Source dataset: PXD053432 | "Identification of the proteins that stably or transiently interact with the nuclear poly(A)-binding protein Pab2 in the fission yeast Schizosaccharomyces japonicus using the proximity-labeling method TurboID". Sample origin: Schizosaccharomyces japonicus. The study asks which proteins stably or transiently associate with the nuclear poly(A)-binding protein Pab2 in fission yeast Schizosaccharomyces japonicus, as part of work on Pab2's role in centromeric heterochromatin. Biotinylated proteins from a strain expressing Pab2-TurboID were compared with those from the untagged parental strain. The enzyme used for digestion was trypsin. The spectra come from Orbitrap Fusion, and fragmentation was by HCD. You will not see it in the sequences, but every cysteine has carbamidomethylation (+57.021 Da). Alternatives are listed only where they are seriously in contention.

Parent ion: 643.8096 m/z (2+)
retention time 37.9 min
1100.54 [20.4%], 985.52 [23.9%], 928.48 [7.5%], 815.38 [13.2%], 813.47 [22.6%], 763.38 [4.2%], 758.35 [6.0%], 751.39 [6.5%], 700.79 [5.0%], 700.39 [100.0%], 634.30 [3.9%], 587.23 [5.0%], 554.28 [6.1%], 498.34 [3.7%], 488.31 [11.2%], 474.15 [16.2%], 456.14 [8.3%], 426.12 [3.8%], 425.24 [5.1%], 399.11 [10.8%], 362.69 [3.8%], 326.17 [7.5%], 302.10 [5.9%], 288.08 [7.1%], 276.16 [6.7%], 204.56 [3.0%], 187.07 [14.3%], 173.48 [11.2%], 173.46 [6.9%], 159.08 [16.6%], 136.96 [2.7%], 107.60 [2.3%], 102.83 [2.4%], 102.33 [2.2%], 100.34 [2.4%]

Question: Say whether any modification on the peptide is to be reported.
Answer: None.

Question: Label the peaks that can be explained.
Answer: y2 +EK at 276.16, y4 +LV at 488.31, y6 +PD at 700.39, y7 +I at 813.47, y9 +GD at 985.52, y10 +D at 1100.54, b2 +DA at 187.07, b3 +D at 302.10, b5 +GD at 474.15, b6 +I at 587.23, b5-H2O at 456.14, a2 at 159.08, int(DGD) at 288.08, int(DIP) at 326.17, int(PDLV) at 425.24, int(PDLVE) at 554.28

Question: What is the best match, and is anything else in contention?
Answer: DADGDIPDLVEK (0.99)

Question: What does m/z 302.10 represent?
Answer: The identity of the m/z 302.10 peak is b3: the first 3 residues (DAD), charge 1+.

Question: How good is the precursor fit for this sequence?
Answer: The error is +0.7 ppm relative to the theoretical m/z of 643.8092.

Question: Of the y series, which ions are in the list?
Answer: y2, y4, y6, y7, y9 and y10.